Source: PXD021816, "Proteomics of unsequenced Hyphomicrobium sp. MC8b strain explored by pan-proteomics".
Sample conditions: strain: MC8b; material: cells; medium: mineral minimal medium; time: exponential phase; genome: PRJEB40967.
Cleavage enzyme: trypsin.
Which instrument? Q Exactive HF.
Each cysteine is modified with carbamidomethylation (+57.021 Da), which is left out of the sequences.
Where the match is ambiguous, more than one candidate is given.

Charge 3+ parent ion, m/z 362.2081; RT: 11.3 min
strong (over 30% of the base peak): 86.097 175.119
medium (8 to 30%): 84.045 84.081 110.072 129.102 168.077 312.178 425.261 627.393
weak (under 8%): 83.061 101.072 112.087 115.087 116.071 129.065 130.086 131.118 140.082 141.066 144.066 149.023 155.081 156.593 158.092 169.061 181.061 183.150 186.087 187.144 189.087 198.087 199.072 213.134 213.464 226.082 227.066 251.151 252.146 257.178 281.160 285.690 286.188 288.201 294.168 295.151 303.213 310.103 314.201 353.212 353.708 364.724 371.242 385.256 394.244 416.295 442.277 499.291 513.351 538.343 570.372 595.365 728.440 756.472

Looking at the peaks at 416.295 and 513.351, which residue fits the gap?
Observed 97.056, residue mass 97.053, matched to proline (P).

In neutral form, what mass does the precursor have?
In daltons, 1083.602, from (m/z − 1.00728) × 3.

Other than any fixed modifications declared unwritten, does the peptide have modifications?
None to report.

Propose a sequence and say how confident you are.
#1 IQDTGGPIRK - 99%

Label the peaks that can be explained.
| m/z | ion |
|---|---|
| 86.10 | imm L/I |
| 84.05 | imm Q-NH3 |
| 627.39 | y6 |
| 129.10 | y1-H2O |
| 84.08 | imm K-NH3 |
| 101.07 | imm Q |
| 513.35 | y4 |
| 570.37 | y5 |
| 112.09 | imm R-NH3 |
| 257.18 | y4^2 |
| 728.44 | y7 |
| 416.30 | y3 |
| 286.19 | y2-NH3 |
| 285.69 | y5^2 |
| 303.21 | y2 |
| 364.72 | y7^2 |
| 130.09 | y1-NH3 |
| 314.20 | y6^2 |

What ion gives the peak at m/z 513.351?
The ion y4 accounts for m/z 513.351: the last 4 residues (PIRK), charge 1+.

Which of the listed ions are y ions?
y2, y3, y4, y5, y6 and y7.

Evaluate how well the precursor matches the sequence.
Against the calculated m/z of 362.2085, the error is -1.1 ppm.

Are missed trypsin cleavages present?
1 in total, after R9.